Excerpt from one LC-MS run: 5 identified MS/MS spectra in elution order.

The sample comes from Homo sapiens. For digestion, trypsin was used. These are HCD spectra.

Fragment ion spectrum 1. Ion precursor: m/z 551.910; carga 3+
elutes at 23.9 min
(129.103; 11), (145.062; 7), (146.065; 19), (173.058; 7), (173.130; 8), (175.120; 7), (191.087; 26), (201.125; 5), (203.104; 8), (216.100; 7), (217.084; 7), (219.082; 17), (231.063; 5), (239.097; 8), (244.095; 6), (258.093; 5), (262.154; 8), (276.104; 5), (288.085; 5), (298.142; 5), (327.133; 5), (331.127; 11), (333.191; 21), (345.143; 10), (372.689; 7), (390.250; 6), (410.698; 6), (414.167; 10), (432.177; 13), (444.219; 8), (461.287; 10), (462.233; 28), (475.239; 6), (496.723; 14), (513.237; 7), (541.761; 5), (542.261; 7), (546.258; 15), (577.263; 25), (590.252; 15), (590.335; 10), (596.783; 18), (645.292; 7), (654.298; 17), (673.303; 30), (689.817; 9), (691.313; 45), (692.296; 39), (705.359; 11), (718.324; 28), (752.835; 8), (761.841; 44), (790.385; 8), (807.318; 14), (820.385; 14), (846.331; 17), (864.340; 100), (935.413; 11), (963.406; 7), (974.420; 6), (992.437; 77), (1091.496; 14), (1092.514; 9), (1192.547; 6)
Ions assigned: y1-H2O = 129.103, internal SG = 145.062, internal GD = 173.058, internal TV-CO = 173.130, a2 = 191.087, internal TV = 201.125, internal SGA = 216.100, internal DT = 217.084, b2 = 219.082, internal DD = 231.063, internal GAD = 244.095, b3-H2O = 258.093, b3 = 276.104, internal GDD = 288.085, internal SGAD = 331.127, internal GADT = 345.143, y3 = 390.250, y7²⁺ = 410.698, y4 = 461.287, y9²⁺ = 496.723, y10²⁺ = 546.258, y5 = 590.335, y11²⁺ = 596.783, y12-H2O²⁺ = 645.292, y12²⁺ = 654.298, y13²⁺ = 689.817, y6 = 705.359, y14²⁺ = 718.324, y15-H2O²⁺ = 752.835, y15²⁺ = 761.841, y7 = 820.385, y8 = 935.413, y9-H2O = 974.420, y9 = 992.437, y10 = 1091.496, y11 = 1192.547
Best candidate: MSGADTVGDDDEASRK
How sure: 99%

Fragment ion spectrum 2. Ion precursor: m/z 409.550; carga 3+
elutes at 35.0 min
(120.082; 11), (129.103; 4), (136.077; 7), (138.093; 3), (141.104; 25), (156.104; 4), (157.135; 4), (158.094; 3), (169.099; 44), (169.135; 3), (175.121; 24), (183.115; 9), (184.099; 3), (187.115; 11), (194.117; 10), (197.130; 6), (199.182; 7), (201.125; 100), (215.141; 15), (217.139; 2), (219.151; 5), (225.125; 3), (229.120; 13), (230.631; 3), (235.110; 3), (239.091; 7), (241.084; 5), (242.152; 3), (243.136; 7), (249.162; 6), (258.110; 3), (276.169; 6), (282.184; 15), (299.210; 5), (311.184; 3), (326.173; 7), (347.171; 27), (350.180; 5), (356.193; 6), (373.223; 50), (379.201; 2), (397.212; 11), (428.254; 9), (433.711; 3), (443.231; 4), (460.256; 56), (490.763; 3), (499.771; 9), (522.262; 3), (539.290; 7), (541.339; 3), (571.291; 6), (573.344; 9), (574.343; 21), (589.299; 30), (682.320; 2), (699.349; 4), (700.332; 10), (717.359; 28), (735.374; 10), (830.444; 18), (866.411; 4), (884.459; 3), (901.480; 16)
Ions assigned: internal PA-CO = 141.104, y1-NH3 = 158.094, internal PA = 169.099, y1 = 175.121, y3²⁺ = 187.115, a2 = 201.125, b2 = 229.120, y4²⁺ = 230.631, internal IQ = 242.152, internal QE = 258.110, y2 = 276.169, internal LPA = 282.184, b3 = 326.173, y6-H2O²⁺ = 350.180, y3-NH3 = 356.193, y3 = 373.223, b4-H2O = 379.201, b4 = 397.212, y4-NH3 = 443.231, y4 = 460.256, y9-H2O²⁺ = 490.763, y9²⁺ = 499.771, internal PAIQE = 539.290, y5-H2O = 571.291, y5 = 589.299, y6-H2O = 699.349, y6-NH3 = 700.332, y6 = 717.359, y7 = 830.444, y8-NH3 = 884.459, y8 = 901.480
Best candidate: DLPAIQESPTR
How sure: 90%

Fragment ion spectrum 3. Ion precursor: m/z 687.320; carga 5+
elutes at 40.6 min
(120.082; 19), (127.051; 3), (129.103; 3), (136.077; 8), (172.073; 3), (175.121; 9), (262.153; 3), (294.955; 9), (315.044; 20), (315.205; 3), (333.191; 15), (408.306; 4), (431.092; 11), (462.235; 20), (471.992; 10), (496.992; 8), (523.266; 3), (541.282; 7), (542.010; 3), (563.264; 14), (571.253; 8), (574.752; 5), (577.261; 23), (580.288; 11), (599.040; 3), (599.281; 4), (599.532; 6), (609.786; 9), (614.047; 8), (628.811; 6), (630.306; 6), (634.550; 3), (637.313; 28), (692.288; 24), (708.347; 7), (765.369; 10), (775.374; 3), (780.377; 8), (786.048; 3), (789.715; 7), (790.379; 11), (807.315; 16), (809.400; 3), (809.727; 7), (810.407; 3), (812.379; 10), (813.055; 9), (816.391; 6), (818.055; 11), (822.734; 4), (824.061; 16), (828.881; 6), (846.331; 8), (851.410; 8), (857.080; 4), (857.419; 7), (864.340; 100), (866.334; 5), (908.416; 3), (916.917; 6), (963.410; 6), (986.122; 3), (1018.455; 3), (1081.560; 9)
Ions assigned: immonium F = 120.082, b2 = 172.073, y1 = 175.121, y2 = 262.153, y3 = 333.191, y4 = 462.235, y5 = 577.261, y6 = 692.288, b22³⁺ = 790.379, y7 = 807.315, b15²⁺ = 812.379, b23³⁺ = 824.061, y8-H2O = 846.331, b24³⁺ = 857.080, b24³⁺ isotope = 857.419, y8 = 864.340, y9 = 963.410
Best candidate: NGGSMHHLSLFFTGHRKMSGADTVGDDDEASR
How sure: 90%

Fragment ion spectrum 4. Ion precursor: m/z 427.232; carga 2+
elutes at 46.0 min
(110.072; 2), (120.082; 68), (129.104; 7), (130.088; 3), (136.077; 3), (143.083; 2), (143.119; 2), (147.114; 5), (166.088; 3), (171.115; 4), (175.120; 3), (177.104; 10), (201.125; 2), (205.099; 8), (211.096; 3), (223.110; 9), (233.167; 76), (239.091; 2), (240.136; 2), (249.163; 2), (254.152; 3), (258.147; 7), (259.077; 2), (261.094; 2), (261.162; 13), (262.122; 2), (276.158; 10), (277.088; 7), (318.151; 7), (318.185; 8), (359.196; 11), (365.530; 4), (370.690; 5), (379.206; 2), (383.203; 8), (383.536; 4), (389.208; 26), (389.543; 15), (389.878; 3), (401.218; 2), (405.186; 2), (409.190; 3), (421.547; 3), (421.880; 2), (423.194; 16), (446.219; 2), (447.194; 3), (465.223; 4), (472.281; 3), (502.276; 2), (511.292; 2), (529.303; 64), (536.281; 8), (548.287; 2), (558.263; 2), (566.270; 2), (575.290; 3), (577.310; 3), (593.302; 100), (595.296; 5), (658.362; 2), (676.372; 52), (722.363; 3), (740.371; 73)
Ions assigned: immonium F = 120.082, y1-H2O = 129.104, y1-NH3 = 130.088, internal GL-CO = 143.119, y1 = 147.114, internal GL = 171.115, internal FG-CO = 177.104, internal FG = 205.099, a2 = 233.167, y2-H2O = 258.147, internal M(+15.99)E-H2O = 259.077, b2 = 261.162, y2 = 276.158, internal M(+15.99)E = 277.088, internal GLM(+15.99) = 318.151, b3 = 318.185, y3-CH4SO = 359.196, y6²⁺ = 370.690, y3-H2O = 405.186, y3 = 423.194, internal GLM(+15.99)E = 447.194, internal FGLM(+15.99) = 465.223, y4-CH4SO = 472.281, y5-CH4SO = 529.303, y4 = 536.281, y5-H2O = 575.290, y5 = 593.302, y6-CH4SO = 676.372, y6-H2O = 722.363, y6 = 740.371
Best candidate: IFGLM(+15.99)EK
How sure: 99%

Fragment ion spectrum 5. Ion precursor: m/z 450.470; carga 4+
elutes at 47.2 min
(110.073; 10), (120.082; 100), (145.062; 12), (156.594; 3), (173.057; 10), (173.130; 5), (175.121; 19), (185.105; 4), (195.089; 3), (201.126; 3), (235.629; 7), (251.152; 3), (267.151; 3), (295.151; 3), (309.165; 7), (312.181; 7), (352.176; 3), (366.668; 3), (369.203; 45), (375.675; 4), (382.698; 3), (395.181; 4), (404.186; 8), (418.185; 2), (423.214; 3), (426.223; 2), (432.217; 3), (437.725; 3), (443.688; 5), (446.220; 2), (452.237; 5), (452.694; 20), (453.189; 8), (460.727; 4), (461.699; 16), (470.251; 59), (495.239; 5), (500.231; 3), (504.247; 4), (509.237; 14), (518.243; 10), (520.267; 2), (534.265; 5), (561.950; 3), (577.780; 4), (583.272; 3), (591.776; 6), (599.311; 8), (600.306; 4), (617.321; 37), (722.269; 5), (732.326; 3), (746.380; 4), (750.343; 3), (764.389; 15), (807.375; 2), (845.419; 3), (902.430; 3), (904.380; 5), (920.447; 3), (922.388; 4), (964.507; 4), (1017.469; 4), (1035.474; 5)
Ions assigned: immonium H = 110.073, immonium F = 120.082, a2 = 145.062, y2²⁺ = 156.594, b2 = 173.057, internal LS-CO = 173.130, y1 = 175.121, y3²⁺ = 185.105, internal GH = 195.089, internal LS = 201.126, y4²⁺ = 235.629, internal HL = 251.152, y2-NH3 = 295.151, y5²⁺ = 309.165, y2 = 312.181, y3-NH3 = 352.176, y3 = 369.203, y6²⁺ = 382.698, b8²⁺ = 418.185, y4-H2O = 452.237, b9-H2O²⁺ = 452.694, b9-NH3²⁺ = 453.189, b9²⁺ = 461.699, y4 = 470.251, b10-H2O²⁺ = 509.237, b10²⁺ = 518.243, y15³⁺ = 561.950, b11²⁺ = 591.776, y5-H2O = 599.311, y5 = 617.321, b7 = 722.269, y6-H2O = 746.380, y6 = 764.389, b9-H2O = 904.380, b9 = 922.388, y8 = 964.507, b10-H2O = 1017.469, b10 = 1035.474
Best candidate: N(+0.98)GGSMHHLSLFFTGHR
How sure: 99%